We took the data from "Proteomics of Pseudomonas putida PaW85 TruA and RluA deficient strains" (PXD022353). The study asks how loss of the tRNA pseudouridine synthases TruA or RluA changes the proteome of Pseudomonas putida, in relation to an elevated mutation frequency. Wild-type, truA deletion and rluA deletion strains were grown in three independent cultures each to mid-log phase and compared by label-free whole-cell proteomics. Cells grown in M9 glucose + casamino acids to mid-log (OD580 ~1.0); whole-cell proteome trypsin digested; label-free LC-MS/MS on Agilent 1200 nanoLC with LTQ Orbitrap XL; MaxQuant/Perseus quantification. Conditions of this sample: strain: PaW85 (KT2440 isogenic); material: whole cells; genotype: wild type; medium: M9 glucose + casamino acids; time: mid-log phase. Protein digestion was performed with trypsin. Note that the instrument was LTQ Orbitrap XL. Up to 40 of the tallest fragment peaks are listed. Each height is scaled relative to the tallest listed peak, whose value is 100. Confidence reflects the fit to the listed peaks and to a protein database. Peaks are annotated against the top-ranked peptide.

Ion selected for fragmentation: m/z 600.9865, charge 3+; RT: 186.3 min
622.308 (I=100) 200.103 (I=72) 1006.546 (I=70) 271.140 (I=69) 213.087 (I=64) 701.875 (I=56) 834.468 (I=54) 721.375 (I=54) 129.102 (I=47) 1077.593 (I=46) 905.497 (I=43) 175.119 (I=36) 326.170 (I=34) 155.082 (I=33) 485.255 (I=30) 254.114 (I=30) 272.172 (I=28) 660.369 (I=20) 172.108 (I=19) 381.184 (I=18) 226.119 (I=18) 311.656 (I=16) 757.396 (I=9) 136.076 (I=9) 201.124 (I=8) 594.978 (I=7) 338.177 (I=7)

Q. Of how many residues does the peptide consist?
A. 16 residues in total.

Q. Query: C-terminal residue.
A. R, arginine.

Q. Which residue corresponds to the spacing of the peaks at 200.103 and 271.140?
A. Between the peaks lies a gap of 71.037, matching alanine (A), for which the residue mass is 71.037.

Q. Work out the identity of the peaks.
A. 175.119 [y1], 338.177 [y2], 485.255 [y3], 622.308 [y4], 311.656 [y4(2+)], 721.375 [y5], 834.468 [y6], 905.497 [y7], 1006.546 [y8], 1077.593 [y9], 701.875 [y12(2+)], 200.103 [b2], 271.140 [b3], 757.396 [y13-17(2+)], 254.114 [b3-17], 381.184 [b4-18], 172.108 [a2], 594.978 [p-18(3+)], 213.087 [int. PD], 226.119 [int. QP], 326.170 [int. PDL], 136.076 [immonium Y]

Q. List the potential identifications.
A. QAAQPDLATALVHFYR (secure)